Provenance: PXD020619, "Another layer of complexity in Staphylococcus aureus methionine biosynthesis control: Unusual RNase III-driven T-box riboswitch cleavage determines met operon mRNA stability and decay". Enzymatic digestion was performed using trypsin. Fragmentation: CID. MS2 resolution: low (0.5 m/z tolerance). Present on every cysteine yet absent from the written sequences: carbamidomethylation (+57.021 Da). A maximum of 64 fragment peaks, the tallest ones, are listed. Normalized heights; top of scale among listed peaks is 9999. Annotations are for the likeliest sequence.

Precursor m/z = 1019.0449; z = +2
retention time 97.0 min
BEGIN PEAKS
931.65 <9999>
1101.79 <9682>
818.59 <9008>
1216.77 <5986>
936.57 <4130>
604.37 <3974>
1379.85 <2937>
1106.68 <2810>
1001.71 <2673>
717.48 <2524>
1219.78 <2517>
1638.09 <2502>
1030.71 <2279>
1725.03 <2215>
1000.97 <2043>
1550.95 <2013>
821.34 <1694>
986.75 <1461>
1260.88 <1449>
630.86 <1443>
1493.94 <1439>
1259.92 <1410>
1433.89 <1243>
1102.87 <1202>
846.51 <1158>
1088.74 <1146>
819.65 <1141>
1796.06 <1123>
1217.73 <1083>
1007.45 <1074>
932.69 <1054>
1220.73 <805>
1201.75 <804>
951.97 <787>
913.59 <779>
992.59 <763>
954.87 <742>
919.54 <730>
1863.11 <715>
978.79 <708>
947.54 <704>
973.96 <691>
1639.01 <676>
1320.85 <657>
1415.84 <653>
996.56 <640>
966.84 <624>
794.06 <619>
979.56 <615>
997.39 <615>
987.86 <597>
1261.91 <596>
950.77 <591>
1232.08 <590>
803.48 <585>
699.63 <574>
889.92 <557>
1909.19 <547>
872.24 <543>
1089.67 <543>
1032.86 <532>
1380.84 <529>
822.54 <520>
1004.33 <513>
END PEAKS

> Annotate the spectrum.
604.37: y5
717.48: y6
818.59: y7
931.65: y8
1030.71: y9
1101.79: y10
1216.77: y11
1379.85: y12
1493.94: y13
1550.95: y14
1638.09: y15
1725.03: y16
1796.06: y17
1909.19: y18
936.57: b9
1106.68: b11
1219.78: b12
1320.85: b13
1433.89: b14
1863.11: b18
699.63: y6-H2O
913.59: y8-H2O
803.48: b8-H2O
919.54: b9-NH3
1088.74: b11-H2O
1201.75: b12-H2O
1415.84: b14-H2O
932.69: y8+i
1102.87: y10+i
1217.73: y11+i
1220.73: b12+i
1380.84: y12+i
1639.01: y15+i

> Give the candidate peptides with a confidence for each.
KLASSGNYDAVITLGCVIR, firm, 99%

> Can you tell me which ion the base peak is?
At m/z 931.65: y8, corresponding to the last 8 residues (ITLGCVIR), charge 1+.

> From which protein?
6,7-dimethyl-8-ribityllumazine synthase (ribH, A6QHU9), residues 64 to 82.

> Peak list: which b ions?
b9, b11, b12, b13, b14 and b18.

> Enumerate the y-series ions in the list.
y5, y6, y7, y8, y9, y10, y11, y12, y13, y14, y15, y16, y17 and y18.